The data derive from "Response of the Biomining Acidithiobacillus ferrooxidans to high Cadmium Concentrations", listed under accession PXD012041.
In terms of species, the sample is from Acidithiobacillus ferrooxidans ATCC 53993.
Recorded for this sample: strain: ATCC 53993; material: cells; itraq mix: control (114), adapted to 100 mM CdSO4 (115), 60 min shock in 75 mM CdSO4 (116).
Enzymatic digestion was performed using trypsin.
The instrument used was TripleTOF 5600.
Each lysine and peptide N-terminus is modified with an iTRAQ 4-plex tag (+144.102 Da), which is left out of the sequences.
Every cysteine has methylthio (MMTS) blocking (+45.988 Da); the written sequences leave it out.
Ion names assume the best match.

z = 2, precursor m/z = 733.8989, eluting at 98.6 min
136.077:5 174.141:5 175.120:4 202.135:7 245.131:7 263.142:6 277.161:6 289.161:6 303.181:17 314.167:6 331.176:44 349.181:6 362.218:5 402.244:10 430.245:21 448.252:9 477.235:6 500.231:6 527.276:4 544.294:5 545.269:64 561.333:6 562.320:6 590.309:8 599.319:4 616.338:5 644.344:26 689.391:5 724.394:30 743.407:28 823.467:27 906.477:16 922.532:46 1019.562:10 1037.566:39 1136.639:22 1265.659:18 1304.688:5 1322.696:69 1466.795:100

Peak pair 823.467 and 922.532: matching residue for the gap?
The gap amounts to 99.065; the matching residue is valine (V) at residue mass 99.068.

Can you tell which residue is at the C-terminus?
R, arginine.

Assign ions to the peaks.
| m/z | ion |
|---|---|
| 175.120 | y1 +R |
| 349.181 | y3 +SS |
| 448.252 | y4 +V |
| 561.333 | y5 +L |
| 724.394 | y6 +Y |
| 823.467 | y7 +V |
| 922.532 | y8 +V |
| 1037.566 | y9 +D |
| 1136.639 | y10 +V |
| 1265.659 | y11 +E |
| 331.176 | b2 +GE |
| 430.245 | b3 +V |
| 545.269 | b4 +D |
| 644.344 | b5 +V |
| 743.407 | b6 +V |
| 906.477 | b7 +Y |
| 1019.562 | b8 +L |
| 303.181 | a2 |
| 402.244 | a3 |
| 1466.795 | p |
| 477.235 | internal DVVY |
| 136.077 | Y immonium |

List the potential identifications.
GEVDVVYLVSSR - 0.99

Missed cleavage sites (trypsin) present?
No missed cleavages.

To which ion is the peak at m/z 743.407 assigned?
The signal at m/z 743.407 corresponds to b6, namely the first 6 residues (GEVDVV), charge 1+.

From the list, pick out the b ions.
b2, b3, b4, b5, b6, b7 and b8.

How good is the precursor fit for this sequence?
Compared with the calculated m/z (733.9022), the error amounts to -4.5 ppm.